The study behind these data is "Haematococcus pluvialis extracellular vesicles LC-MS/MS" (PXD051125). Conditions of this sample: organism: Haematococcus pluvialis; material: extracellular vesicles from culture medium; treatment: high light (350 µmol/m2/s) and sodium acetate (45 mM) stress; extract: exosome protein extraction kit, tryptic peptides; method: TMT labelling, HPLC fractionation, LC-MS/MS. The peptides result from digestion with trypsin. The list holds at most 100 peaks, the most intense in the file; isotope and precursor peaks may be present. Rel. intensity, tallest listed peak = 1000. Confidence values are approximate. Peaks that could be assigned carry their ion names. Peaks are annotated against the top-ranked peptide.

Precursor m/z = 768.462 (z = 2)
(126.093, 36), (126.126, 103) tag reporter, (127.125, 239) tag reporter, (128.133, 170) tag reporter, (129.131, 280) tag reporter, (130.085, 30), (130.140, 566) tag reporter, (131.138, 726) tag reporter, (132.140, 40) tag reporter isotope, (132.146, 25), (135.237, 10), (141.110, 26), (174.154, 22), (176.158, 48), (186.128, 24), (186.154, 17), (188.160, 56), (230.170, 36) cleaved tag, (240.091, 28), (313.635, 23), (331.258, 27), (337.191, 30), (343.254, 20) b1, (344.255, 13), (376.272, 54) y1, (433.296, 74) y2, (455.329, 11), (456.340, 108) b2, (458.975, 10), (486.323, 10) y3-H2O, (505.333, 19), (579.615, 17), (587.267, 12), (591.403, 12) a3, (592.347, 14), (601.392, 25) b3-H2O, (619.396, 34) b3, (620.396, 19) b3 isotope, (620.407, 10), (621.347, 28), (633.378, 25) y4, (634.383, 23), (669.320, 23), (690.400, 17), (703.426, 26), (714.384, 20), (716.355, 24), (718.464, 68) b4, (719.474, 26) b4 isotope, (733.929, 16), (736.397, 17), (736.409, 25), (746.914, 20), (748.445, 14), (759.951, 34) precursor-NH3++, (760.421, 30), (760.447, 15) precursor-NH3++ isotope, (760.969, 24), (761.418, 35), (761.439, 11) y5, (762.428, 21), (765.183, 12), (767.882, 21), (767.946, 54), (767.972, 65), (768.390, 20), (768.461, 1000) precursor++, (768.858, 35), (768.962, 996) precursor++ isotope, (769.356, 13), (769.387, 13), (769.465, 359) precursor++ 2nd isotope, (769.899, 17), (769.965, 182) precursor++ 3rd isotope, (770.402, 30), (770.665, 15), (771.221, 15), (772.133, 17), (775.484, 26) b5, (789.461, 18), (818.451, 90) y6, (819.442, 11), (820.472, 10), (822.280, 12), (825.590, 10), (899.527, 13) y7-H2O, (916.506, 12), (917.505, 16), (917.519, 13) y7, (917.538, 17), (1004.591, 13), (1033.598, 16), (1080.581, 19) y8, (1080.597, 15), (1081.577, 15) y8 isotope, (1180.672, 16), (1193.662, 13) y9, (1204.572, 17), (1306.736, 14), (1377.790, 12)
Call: (tmt)-LLYVGQEAGK(tmt)
Assignment confidence: high
Chemical formula: C65[13C]8H120N14[15N]2O19
Matched intensity: 79%
Order not fixed by the main ion series: E7-A8